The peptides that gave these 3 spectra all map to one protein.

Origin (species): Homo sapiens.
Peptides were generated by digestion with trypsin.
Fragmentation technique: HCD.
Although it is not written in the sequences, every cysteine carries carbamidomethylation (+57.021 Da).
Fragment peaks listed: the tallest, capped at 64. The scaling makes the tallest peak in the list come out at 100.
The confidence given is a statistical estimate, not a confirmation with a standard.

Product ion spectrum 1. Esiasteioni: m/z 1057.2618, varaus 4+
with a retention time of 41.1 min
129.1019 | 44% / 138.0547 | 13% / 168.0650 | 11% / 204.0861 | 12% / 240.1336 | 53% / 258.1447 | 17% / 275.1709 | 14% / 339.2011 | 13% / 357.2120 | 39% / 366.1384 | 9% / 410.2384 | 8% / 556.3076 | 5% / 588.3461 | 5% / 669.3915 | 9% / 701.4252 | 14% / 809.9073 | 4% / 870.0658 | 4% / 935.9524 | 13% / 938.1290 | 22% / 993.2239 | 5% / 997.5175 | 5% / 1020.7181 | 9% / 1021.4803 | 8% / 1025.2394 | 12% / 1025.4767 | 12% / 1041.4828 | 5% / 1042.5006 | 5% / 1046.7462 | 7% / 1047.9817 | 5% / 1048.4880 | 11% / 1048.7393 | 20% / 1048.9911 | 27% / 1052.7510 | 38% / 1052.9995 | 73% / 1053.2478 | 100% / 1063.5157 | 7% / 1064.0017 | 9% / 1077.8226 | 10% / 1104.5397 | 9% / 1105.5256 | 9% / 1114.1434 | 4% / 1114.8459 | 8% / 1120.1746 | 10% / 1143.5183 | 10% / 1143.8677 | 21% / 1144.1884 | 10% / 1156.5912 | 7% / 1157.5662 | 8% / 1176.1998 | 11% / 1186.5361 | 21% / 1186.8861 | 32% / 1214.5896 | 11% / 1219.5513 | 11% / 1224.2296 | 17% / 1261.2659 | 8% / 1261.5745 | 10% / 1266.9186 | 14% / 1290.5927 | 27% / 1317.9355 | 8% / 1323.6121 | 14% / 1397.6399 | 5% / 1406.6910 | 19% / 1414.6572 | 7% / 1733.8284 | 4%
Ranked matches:
1. EKVAQLEAQCQEPCKDTVQIHDITGKDCQDIANKGAK 99%
Identified fragments: 275.1709 y3, 588.3461 y6, 701.4252 y7, 1104.5397 y10, 1219.5513 y11, 809.9073 y15++, 1733.8284 y16, 935.9524 y17++, 1156.5912 y21++, 1406.6910 y25++, 938.1290 y25+++, 1143.5183 y30+++, 1186.5361 y31+++, 1224.2296 y32+++, 1266.9186 y33+++, 1290.5927 y34+++, 1323.6121 y35+++, 258.1447 b2, 357.2120 b3, 556.3076 b5, 669.3915 b6, 997.5175 b9, 1157.5662 b10, 1414.6572 b12, 870.0658 b22+++, 1041.4828 b27+++, 1317.9355 b34+++, 129.1019 y1-H2O, 240.1336 b2-H2O, 339.2011 b3-H2O, 410.2384 b4-H2O, 1397.6399 b12-NH3, 1048.9911 b18-H2O++, 1052.7510 precursor-H2O++++, 1052.9995 precursor-NH3++++, 1053.2478 precursor-NH3++++ 13C

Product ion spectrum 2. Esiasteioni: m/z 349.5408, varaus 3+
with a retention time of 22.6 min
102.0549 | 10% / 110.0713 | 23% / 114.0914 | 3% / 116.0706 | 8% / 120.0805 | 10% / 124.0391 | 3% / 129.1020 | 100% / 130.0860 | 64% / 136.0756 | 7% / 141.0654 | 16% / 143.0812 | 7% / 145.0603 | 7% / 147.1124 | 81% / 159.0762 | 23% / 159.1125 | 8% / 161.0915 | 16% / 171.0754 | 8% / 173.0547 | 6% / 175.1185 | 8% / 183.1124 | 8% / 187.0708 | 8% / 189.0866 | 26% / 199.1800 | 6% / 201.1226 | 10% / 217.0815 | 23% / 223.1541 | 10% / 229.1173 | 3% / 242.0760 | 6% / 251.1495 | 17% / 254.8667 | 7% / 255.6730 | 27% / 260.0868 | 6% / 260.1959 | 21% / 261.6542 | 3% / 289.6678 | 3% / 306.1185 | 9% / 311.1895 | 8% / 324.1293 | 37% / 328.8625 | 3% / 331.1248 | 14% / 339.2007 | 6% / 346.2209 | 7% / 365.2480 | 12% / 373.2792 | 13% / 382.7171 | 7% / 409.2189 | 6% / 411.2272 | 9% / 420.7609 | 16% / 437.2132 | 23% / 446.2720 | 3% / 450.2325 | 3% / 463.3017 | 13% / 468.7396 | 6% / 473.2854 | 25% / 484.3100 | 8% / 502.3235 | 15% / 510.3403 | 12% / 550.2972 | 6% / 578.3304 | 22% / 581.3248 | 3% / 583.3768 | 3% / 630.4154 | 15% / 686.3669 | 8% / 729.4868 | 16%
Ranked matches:
1. TSEVKQ(deam)LIK 99%
Identified fragments: 147.1124 y1, 260.1959 y2, 373.2792 y3, 502.3235 y4, 630.4154 y5, 729.4868 y6, 365.2480 y6++, 473.2854 y8++, 189.0866 b2, 129.1020 y1-H2O, 130.0860 y1-NH3, 484.3100 y4-H2O, 420.7609 y7-H2O++, 171.0754 b2-H2O, 161.0915 a2, 102.0549 Imm-E

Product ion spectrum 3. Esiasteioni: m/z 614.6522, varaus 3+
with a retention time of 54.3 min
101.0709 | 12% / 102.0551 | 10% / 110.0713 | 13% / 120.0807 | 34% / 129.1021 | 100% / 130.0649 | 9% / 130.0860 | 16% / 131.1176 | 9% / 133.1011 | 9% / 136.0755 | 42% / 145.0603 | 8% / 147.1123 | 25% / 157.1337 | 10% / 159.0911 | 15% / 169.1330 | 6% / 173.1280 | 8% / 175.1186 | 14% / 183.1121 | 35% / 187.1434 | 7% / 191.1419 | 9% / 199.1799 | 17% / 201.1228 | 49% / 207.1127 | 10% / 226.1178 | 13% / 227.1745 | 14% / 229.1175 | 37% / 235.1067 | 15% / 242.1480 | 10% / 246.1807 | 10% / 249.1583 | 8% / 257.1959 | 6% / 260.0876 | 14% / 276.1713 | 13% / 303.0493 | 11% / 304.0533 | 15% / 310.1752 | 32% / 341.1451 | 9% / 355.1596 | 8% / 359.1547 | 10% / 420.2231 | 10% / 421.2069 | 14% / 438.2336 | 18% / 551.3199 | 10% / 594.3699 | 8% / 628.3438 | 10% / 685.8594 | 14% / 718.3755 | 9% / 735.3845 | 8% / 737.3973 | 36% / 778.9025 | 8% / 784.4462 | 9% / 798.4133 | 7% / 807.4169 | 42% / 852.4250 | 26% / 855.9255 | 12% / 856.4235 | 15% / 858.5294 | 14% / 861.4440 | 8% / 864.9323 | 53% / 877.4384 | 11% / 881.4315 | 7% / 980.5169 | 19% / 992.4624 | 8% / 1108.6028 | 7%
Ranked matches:
1. LDGSVDFKKN(deam)WIQYK 99%
Identified fragments: 147.1123 y1, 310.1752 y2, 438.2336 y3, 551.3199 y4, 737.3973 y5, 852.4250 y6, 980.5169 y7, 1108.6028 y8, 628.3438 y9++, 685.8594 y10++, 735.3845 y11++, 778.9025 y12++, 807.4169 y13++, 864.9323 y14++, 229.1175 b2, 129.1021 y1-H2O, 130.0860 y1-NH3, 420.2231 y3-H2O, 421.2069 y3-NH3, 798.4133 y13-H2O++, 855.9255 y14-H2O++, 856.4235 y14-NH3++, 355.1596 b4-H2O, 201.1228 a2, 145.0603 GS internal, 242.1480 IQ internal, 257.1959 KK internal, 260.0876 DGS internal, 276.1713 FK internal, 359.1547 DGSV internal, 101.0709 Imm-Q, 120.0807 Imm-F, 136.0755 Imm-Y, 159.0911 Imm-W

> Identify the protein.
Fibrinogen gamma chain (FGG, P02679).

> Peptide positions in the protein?
TSEVKQLIK (80-88), EKVAQLEAQCQEPCKDTVQIHDITGKDCQDIANKGAK (152-188), LDGSVDFKKNWIQYK (224-238).

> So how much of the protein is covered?
13% (61 of 453 residues).